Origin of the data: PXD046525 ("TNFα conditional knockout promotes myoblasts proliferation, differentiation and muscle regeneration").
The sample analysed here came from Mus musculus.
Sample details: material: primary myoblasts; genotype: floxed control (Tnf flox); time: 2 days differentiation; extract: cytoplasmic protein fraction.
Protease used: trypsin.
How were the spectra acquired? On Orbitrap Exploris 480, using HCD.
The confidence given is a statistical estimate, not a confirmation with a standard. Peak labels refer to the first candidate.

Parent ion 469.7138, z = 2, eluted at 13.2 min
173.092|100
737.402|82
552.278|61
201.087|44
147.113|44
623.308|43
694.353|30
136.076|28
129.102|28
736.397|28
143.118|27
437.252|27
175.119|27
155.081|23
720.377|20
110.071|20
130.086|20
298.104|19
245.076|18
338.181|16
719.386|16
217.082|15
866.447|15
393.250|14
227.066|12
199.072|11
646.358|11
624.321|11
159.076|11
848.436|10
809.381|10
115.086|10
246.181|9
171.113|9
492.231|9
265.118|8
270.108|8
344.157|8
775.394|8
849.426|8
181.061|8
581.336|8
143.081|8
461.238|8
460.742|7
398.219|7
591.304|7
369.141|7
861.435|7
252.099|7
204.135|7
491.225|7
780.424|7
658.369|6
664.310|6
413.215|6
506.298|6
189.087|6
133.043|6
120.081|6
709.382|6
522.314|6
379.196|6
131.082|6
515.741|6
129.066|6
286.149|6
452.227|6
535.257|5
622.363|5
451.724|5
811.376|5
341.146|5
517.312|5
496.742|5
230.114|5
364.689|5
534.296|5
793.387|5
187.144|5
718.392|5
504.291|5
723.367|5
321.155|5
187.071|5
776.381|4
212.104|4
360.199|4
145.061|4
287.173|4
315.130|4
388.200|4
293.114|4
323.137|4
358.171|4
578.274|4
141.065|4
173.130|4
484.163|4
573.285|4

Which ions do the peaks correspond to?
175.119: y1 +R
338.181: y2 +Y
437.252: y3 +V
552.278: y4 +D
623.308: y5 +A
694.353: y6 +A
809.381: y7 +D
245.076: b2 +ED
321.155: y2-NH3
535.257: y4-NH3
227.066: b2-H2O
298.104: b3-H2O
369.141: b4-H2O
484.163: b5-H2O
217.082: a2
136.076: Y immonium

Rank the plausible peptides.
EDAADVYR
ID confidence: very strong, 99%

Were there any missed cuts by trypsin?
No site was missed.